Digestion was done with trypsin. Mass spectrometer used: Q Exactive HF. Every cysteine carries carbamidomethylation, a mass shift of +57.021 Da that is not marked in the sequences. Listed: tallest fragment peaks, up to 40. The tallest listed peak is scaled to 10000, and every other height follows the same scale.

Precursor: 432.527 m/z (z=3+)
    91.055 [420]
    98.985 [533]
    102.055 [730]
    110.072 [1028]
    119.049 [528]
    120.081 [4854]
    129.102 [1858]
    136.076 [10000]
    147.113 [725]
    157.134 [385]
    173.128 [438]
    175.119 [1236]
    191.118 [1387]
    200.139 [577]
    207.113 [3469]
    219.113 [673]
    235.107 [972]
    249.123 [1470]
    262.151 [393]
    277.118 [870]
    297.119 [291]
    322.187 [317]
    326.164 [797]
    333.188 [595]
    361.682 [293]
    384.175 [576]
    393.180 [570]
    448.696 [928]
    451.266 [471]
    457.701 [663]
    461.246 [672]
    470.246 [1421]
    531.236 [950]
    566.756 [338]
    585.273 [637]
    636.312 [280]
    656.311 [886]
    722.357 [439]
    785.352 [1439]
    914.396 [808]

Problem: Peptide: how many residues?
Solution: It has 11 residues.

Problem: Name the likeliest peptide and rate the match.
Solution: YAFEEADHASR
ID confidence: 99%

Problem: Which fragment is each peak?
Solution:
immonium E: 102.06
immonium H: 110.07
immonium F: 120.08
immonium Y: 136.08
y1: 175.12
int AF-CO: 191.12
a2: 207.11
int AF: 219.11
b2: 235.11
int FE-CO: 249.12
y2: 262.15
int FE: 277.12
y3: 333.19
y7-H2O++: 384.18
y7++: 393.18
y8-H2O++: 448.70
y8++: 457.70
y4: 470.25
y9++: 531.24
y10++: 566.76
y5: 585.27
y6: 656.31
y7: 785.35
y8: 914.40

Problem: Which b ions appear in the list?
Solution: b2.

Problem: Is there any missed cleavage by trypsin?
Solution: The peptide contains none.

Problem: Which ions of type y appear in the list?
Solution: y1, y2, y3, y4, y5, y6, y7, y8, y9 and y10.